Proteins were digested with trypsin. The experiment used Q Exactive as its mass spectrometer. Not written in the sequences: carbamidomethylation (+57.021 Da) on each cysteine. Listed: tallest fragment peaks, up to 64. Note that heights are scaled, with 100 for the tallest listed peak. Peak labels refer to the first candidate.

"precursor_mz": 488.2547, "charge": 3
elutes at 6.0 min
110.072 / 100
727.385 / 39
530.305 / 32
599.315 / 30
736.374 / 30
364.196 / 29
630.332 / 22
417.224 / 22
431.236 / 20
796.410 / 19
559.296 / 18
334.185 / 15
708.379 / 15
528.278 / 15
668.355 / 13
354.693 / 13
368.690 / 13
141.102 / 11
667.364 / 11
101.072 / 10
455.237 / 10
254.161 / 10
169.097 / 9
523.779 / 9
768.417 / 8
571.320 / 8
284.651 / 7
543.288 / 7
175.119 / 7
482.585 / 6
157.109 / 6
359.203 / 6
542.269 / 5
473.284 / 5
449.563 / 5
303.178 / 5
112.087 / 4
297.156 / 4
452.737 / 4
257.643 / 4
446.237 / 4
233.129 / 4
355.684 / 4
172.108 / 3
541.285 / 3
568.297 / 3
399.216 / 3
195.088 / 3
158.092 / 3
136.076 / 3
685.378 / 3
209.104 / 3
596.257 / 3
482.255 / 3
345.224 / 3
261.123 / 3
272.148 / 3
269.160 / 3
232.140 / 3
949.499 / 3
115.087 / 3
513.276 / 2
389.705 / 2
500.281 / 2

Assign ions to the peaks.
175.119 (y1 +R); 232.140 (y2 +G); 303.178 (y3 +A); 431.236 (y4 +Q); 559.296 (y5 +Q); 630.332 (y6 +A); 727.385 (y7 +P); 364.196 (y7 2+); 528.278 (b4); 599.315 (b5 +A); 736.374 (b6 +H); 368.690 (b6 2+); 452.737 (b8 2+ +PA); 157.109 (y1-H2O); 158.092 (y1-NH3); 542.269 (y5-NH3); 355.684 (y7-NH3 2+); 500.281 (a4); 571.320 (a5); 708.379 (a6); 482.255 (prec-H2O 3+); 482.585 (prec-NH3 3+); 141.102 (int PA-CO); 169.097 (int PA); 209.104 (int AH); 297.156 (int PAQ); 101.072 (Q immonium); 110.072 (H immonium); 112.087 (R-NH3 immonium)

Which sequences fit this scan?
#1 RIEEAHPAQQAGR, near certain, 99%

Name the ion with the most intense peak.
You are looking at H immonium at m/z 110.072, which corresponds to the immonium ion of histidine.

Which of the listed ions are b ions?
b4, b5, b6 and b8.

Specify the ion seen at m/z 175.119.
You are looking at y1 at m/z 175.119, which corresponds to the last residue (R), charge 1+.